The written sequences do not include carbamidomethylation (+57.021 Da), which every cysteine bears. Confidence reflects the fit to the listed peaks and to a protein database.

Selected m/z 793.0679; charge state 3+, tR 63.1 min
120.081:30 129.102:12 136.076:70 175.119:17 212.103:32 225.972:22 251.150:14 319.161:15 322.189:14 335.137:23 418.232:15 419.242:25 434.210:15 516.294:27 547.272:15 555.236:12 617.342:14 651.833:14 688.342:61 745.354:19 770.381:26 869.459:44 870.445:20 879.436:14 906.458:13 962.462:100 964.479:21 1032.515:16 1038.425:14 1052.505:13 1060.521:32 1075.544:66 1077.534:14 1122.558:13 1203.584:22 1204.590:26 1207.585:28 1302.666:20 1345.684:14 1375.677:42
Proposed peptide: LHAIN(+0.98)GYVYGNVLGLNMEVGDK (very likely, 95%)
Mods: deamidation on N5
Explained intensity: 51%
Cleavages seen: 11 of 21
Fragment assignments:
m/z 129.102: y1-H2O
m/z 136.076: imm. Y
m/z 251.150: b2
m/z 319.161: y3
m/z 322.189: b3
m/z 335.137: YGN internal
m/z 418.232: y4
m/z 547.272: y5
m/z 651.833: b12(2+)
m/z 770.381: b7
m/z 869.459: b8
m/z 962.462: y9
m/z 1032.515: b9
m/z 1075.544: y10
m/z 1203.584: b11
m/z 1204.590: b11 M+1
m/z 1302.666: b12
m/z 1345.684: y13

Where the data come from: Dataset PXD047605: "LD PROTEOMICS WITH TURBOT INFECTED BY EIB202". The biological material was derived from Scophthalmus maximus. Proteolysis: trypsin. Data were collected with HCD fragmentation on Q Exactive HF.